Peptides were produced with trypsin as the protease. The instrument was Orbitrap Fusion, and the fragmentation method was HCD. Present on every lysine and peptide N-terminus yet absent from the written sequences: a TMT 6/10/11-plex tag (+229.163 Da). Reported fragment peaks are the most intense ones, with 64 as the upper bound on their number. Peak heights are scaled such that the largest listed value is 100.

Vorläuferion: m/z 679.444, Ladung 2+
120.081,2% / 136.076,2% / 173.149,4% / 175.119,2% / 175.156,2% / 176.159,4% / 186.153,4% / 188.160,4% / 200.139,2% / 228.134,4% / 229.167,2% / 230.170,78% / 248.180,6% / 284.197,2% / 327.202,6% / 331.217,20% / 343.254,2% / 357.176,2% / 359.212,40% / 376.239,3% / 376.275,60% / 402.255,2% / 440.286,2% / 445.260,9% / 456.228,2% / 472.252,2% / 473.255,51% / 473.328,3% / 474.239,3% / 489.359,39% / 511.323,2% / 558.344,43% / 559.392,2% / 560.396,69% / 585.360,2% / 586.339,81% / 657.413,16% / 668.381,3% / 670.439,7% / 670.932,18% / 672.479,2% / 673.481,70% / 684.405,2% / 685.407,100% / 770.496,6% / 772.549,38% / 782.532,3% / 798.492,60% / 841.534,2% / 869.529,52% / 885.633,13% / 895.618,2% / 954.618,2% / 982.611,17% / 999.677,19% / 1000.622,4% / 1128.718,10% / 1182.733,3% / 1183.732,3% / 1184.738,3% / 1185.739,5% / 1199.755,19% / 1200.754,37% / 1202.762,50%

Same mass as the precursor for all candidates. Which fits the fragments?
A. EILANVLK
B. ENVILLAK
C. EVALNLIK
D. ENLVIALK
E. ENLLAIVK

(D)
Matched b and y ion counts: 6 for A, 10 for B, 6 for C, 14 for D and 8 for E.

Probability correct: 0.99
Peak labels: 200.139 (int(NL-CO)), 228.134 (int(NL)), 230.170 (cleaved tag), 284.197 (int(VIA)), 327.202 (int(NLV)), 331.217 (a1), 359.212 (b1), 376.275 (y1), 440.286 (int(NLVI)), 445.260 (a2), 456.228 (b2-NH3), 473.255 (b2), 489.359 (y2), 558.344 (a3), 560.396 (y3), 586.339 (b3), 657.413 (a4), 668.381 (b4-NH3), 670.439 (prec-H2O 2+), 670.932 (prec-NH3 2+), 673.481 (y4), 685.407 (b4), 770.496 (a5), 772.549 (y5), 798.492 (b5), 841.534 (a6), 869.529 (b6), 885.633 (y6), 954.618 (a7), 982.611 (b7), 999.677 (y7)